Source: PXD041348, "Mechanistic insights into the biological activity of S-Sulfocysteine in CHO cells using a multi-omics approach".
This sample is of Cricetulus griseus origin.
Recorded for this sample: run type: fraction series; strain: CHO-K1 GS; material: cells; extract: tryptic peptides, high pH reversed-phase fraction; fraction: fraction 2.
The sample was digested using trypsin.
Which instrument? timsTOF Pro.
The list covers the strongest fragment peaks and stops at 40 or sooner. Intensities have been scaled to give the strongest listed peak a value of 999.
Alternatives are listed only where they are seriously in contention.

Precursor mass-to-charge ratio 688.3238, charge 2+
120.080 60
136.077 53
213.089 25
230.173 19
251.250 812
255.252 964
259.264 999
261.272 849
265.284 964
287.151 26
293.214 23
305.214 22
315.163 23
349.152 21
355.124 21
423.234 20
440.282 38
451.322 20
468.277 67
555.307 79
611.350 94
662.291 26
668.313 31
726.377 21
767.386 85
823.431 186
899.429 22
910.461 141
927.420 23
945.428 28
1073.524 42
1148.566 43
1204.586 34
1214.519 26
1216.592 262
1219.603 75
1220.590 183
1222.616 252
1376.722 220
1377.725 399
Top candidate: (+304.21)-MC(+57.02)QGGDFTR (about even, 60%)
Measured neutral mass: 1374.633 Da
Labelled peaks:
120.080 60 immonium F
136.077 53 unknown
213.089 25 unknown
230.173 19 unknown
251.250 812 unknown
255.252 964 unknown
259.264 999 unknown
261.272 849 unknown
265.284 964 unknown
287.151 26 unknown
293.214 23 unknown
305.214 22 tag ion
315.163 23 unknown
349.152 21 unknown
355.124 21 unknown
423.234 20 y3
440.282 38 unknown
451.322 20 unknown
468.277 67 unknown
555.307 79 unknown
611.350 94 unknown
662.291 26 unknown
668.313 31 unknown
726.377 21 unknown
767.386 85 unknown
823.431 186 unknown
899.429 22 unknown
910.461 141 unknown
927.420 23 unknown
945.428 28 unknown
1073.524 42 unknown
1148.566 43 unknown
1204.586 34 unknown
1214.519 26 unknown
1216.592 262 unknown
1219.603 75 unknown
1220.590 183 unknown
1222.616 252 unknown
1376.722 220 unknown
1377.725 399 unknown